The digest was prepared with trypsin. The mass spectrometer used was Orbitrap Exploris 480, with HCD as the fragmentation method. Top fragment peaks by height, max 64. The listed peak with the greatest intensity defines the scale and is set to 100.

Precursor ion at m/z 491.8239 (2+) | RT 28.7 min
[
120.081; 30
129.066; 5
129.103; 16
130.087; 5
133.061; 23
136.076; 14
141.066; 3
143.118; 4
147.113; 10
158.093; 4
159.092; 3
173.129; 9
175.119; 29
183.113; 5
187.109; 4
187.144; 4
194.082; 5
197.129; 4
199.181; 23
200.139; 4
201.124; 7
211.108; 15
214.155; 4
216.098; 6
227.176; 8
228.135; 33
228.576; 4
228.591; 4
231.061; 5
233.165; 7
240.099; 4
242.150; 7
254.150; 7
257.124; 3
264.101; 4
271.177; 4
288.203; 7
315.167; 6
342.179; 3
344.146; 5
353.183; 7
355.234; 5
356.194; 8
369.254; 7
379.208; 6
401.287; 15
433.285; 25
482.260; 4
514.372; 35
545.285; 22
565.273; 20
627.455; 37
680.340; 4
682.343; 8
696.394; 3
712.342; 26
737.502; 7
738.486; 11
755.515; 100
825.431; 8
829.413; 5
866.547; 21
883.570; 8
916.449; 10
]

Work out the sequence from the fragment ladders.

For precursor m/z 491.8239 and charge 2+: neutral mass 981.633 Da.

y-ion series, C-terminus onward, starting at 19.018 (water plus a proton):
y1 175.119: +156.101 = R
y2 288.203: +113.084 = L/I
y3 401.287: +113.084 = L/I
y4 514.372: +113.085 = L/I
y5 627.455: +113.083 = L/I
y6 755.515: +128.060 = Q
y7 883.570: +128.055 = Q
MH+ exceeds the last y ion by 99.07, corresponding to V

b series (read from the N-terminus; start 1.007, a proton):
b2 228.135: +227.128 = a gap (could be A + R, or L/I + N, or Q + V, in either order)
b3 356.194: +128.059 = Q

The matching sequence is VQQILLLR, which has a calculated mass of 981.634 Da. Telling L from I takes more than these masses.

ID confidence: 0.99
Peaks accounted for: 175.119 y1 | 288.203 y2 | 401.287 y3 | 514.372 y4 | 627.455 y5 | 755.515 y6 | 883.570 y7 | 228.135 b2 | 356.194 b3 | 158.093 y1-NH3 | 271.177 y2-NH3 | 738.486 y6-NH3 | 866.547 y7-NH3 | 211.108 b2-NH3 | 200.139 a2 | 199.181 internal IL-CO | 214.155 internal QI-CO | 227.176 internal IL | 242.150 internal QI | 257.124 internal QQ | 355.234 internal QIL